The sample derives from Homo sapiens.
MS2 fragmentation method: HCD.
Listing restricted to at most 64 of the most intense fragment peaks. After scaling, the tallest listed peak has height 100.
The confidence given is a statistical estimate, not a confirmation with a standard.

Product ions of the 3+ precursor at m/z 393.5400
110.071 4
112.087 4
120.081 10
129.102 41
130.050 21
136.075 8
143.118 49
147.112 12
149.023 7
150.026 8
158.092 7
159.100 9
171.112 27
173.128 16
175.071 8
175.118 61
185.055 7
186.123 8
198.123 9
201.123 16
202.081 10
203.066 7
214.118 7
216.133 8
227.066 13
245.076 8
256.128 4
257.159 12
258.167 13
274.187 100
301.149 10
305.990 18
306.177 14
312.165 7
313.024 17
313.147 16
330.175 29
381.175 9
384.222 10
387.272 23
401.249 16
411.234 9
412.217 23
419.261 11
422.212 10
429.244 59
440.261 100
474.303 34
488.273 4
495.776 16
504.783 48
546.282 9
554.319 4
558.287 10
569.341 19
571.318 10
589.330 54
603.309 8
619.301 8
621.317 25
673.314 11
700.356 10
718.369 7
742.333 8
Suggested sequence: AVQ(deam)EEFSIVR (fairly high, 95%)
Mods: deamidation on Q3
Backbone bonds with an ion: 5 of 9
Order not shown by the fragments: A1-V2, Q3-F6
Marked peaks:
  175.118 y1
  274.187 y2
  387.272 y3
  474.303 y4
  171.112 b2
  158.092 y1-NH3
  257.159 y2-NH3
  143.118 a2
  112.087 imm R-NH3
  120.081 imm F